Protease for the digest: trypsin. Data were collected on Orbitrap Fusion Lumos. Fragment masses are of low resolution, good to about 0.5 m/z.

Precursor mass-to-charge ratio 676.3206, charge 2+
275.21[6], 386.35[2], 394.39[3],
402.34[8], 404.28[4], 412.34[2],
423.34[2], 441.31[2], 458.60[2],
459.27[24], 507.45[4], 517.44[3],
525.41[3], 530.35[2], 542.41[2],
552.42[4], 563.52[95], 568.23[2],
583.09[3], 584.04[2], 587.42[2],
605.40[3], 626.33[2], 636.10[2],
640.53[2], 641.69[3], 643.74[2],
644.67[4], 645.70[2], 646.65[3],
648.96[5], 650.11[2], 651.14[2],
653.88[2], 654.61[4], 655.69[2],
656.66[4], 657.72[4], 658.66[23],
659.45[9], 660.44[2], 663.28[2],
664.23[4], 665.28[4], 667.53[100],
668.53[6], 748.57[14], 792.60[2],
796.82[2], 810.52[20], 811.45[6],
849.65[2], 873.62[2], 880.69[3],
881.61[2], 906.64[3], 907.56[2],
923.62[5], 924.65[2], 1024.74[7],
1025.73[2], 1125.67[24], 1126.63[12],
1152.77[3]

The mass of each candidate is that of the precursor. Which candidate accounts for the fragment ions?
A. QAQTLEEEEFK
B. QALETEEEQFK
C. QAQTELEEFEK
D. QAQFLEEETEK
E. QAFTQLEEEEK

A
A count of matched b and y ions gives 7 for A, 1 for B, 5 for C, 2 for D and 2 for E.

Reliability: near certain
Ions assigned:
ion	m/z
b4-NH3	412.34
y3	423.34
b5-NH3	525.41
b5	542.41
y4	552.42
p-H2O++	667.53
y6-H2O	792.60
y6	810.52
y6 isotope	811.45
y7-NH3	906.64
y7	923.62
y7 isotope	924.65
y8	1024.74
y8 isotope	1025.73
y9	1152.77